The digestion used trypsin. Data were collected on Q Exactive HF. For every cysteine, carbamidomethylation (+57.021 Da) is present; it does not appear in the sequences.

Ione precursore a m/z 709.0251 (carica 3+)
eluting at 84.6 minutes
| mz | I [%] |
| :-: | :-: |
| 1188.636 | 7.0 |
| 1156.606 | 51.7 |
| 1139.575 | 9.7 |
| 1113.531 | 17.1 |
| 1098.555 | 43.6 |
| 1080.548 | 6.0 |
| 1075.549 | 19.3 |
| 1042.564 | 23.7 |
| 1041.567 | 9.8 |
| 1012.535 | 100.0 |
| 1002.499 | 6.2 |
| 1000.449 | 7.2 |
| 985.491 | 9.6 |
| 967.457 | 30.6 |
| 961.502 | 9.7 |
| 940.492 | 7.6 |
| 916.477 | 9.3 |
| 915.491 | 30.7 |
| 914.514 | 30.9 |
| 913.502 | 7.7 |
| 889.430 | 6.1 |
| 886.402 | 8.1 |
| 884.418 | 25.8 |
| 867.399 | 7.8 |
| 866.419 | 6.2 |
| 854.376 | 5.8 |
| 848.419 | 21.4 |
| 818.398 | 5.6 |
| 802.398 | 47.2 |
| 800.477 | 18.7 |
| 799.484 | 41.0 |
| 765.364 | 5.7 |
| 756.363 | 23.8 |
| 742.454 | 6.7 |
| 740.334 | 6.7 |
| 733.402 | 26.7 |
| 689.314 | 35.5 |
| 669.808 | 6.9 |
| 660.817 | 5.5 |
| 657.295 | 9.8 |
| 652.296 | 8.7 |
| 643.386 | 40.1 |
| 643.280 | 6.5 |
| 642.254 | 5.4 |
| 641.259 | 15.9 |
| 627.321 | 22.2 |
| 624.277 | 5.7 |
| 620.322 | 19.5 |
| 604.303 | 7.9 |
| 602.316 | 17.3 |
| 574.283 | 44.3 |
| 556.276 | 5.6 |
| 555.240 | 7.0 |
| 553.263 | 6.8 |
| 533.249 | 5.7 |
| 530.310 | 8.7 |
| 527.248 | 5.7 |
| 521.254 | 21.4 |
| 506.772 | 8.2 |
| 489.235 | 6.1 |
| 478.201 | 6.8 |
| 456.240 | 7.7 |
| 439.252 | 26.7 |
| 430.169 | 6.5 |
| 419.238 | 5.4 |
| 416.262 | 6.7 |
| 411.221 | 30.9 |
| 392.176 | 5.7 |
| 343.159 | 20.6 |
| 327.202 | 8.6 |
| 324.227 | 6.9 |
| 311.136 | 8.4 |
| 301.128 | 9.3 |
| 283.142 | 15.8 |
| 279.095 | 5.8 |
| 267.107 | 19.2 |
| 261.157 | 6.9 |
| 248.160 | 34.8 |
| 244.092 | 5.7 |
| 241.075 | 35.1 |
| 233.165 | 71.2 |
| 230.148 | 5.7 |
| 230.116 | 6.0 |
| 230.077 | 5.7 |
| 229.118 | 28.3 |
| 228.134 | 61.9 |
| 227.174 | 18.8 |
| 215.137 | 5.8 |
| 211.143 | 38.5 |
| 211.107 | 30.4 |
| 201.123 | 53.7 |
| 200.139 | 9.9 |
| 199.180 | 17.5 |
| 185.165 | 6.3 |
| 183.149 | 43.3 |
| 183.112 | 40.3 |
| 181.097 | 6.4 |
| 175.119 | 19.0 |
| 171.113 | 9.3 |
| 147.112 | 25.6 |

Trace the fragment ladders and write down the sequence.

The precursor, m/z 709.0251 with charge state 3+, has neutral mass 2124.053 Da.

y ladder from the C-terminus, baseline water + proton = 19.018:
y1 147.112: +128.094 = K
y2 248.160: +101.048 = T
y3 411.221: +163.061 = Y
y4 574.283: +163.062 = Y
y5 689.314: +115.031 = D
y6 802.398: +113.084 = L/I
y7 915.491: +113.093 = L/I
y8 1012.535: +97.044 = P
The whole peptide (MH+) lies 1112.53 above the last y ion, matching a stretch that the mass alone does not identify

b series, read from the N-terminus, beginning at a proton (1.007):
b2 228.134: +227.127 = a gap consistent with A + R, or L/I + N, or Q + V
b3 327.202: +99.068 = V
b5 627.321: +300.119 = a gap consistent with H + Y, or N + W
b6 756.363: +129.042 = E
b7 884.418: +128.055 = Q
b9 1113.531: +229.113 = a gap consistent with Q + T

From these steps alone: <227.127>V<300.119>EQ<229.113>PLLDYYTK. Leu and Ile weigh the same, so both are written L.

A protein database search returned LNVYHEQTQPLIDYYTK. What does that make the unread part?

LN weighs 227.127, for the gap of 227.127.
YH weighs 300.122, for the gap of 300.119.
TQ weighs 229.106, for the gap of 229.113.
Its calculated mass is 2124.053 Da, and the precursor gives 2124.053.

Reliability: 99%
Fragment matches:
147.112	y1+
200.139	a2+
211.107	b2-NH3+
228.134	b2+
230.148	y2-H2O+
248.160	y2+
324.227	int PLI
327.202	b3+
392.176	int IDY
411.221	y3+
430.169	int YHE
439.252	int PLID
506.772	y8++
555.240	int IDYY
556.276	y4-H2O+
574.283	y4+
602.316	int PLIDY
627.321	b5+
689.314	y5+
756.363	b6+
802.398	y6+
818.398	y13++
866.419	b7-H2O+
867.399	b7-NH3+
884.418	b7+
915.491	y7+
967.457	b8-H2O+
985.491	b8+
1012.535	y8+
1113.531	b9+